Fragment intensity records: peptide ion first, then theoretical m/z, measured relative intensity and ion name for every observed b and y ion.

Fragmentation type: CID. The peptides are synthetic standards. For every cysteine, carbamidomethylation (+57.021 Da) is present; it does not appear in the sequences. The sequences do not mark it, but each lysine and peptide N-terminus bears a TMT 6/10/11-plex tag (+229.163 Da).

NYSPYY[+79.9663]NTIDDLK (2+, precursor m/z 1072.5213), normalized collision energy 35
-----
489.360/100 = y2
1550.734/68 = y10
604.387/62 = y3
1655.683/62 = b11
594.308/61 = b3
1540.656/58 = b10
1637.766/41 = y11
507.276/40 = b2
376.276/27 = y1
719.414/21 = y4
933.545/18 = y6
344.213/13 = b1
832.498/13 = y5
1047.588/13 = y7
1453.681/13 = y9
1211.497/12 = b7
1768.767/12 = b12
854.425/11 = b5
1097.454/11 = b6
1290.618/11 = y8
1800.829/8 = y12
1312.545/6 = b8
1425.629/6 = b9
775.871/4 = y10²⁺
819.387/4 = y11²⁺
900.918/3 = y12²⁺
691.361/2 = b4
524.298/1 = y7²⁺
-----

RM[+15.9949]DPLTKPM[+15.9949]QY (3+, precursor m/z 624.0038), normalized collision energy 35
-----
324.670/100 = b3²⁺
1222.670/34 = y8
658.892/13 = b7²⁺
533.307/11 = b2
554.228/11 = y4
563.312/5 = y7²⁺
611.839/5 = y8²⁺
648.334/3 = b3
669.352/3 = y9²⁺
858.471/3 = b5
-----

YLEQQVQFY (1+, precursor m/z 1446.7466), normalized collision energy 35
-----
1118.604/100 = b7
990.546/83 = b6
1265.673/82 = b8
891.477/71 = b5
763.419/25 = b4
635.360/20 = b3
506.318/7 = b2
-----

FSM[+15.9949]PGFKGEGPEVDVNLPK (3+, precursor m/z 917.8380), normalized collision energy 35
-----
473.328/100 = y2
799.524/75 = y5
976.995/75 = b14²⁺
1071.104/75 = y16²⁺
1140.093/62 = b17²⁺
1296.736/62 = y10
728.389/50 = b9²⁺
869.947/38 = b12²⁺
1083.551/38 = b16²⁺
1188.138/38 = y18²⁺
376.276/25 = y1
586.413/25 = y3
700.456/25 = y4
994.067/25 = y14²⁺
1026.529/25 = b15²⁺
377.239/12 = b1
611.306/12 = b3
756.900/12 = b10²⁺
1013.619/12 = y7
-----